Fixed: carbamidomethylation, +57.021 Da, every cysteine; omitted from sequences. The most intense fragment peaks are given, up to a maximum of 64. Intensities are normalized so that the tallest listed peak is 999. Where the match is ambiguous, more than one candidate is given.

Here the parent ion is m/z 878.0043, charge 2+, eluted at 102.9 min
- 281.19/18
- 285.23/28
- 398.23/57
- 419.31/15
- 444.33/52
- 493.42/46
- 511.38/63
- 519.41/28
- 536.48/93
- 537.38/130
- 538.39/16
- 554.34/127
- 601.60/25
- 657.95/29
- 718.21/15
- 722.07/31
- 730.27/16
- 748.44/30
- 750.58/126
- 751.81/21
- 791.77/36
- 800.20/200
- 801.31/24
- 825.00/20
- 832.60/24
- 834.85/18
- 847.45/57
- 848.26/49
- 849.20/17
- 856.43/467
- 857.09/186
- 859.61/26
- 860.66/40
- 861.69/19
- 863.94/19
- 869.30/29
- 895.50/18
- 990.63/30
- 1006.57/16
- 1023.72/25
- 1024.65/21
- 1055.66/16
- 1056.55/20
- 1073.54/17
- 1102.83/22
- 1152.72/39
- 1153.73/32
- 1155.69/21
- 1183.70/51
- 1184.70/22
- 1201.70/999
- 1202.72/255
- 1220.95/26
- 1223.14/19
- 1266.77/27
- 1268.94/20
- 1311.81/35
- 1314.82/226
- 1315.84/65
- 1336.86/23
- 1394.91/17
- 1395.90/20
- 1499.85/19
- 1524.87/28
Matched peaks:
y4: 444.33
y8: 832.60
y10: 990.63
y12: 1201.70
y12++: 601.60
y13: 1314.82
y13++: 657.95
y14++: 722.07
y15++: 750.58
y16++: 800.20
b5: 554.34
b10: 1024.65
b13: 1311.81
y12-H2O: 1183.70
b5-H2O: 536.48
b5-NH3: 537.38
b7-NH3: 748.44
b10-H2O: 1006.57
a3: 285.23
b5-NH3 isotope: 538.39
y12 isotope: 1202.72
y13 isotope: 1315.84
Top candidate: (carb)-LVGKLPNGTTATDLALK
Certainty: 0.85
Calculated monoisotopic mass: 1753.9938 Da; Mass error: +0.1 ppm; Matched intensity: 60%; Organism: Bacillus subtilis; Stretches of unproven order: P6-N7, G8-T9, A11-D13, L14-K17

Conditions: The sample is from Bacillus subtilis subsp. subtilis str. 168. Sample details: strain: 168 trp+; material: cells; extract: Lys-C digest; method: LTQ Orbitrap Elite, CID. Fragmentation mode: CID. Fragment m/z values are accurate only to about 0.5.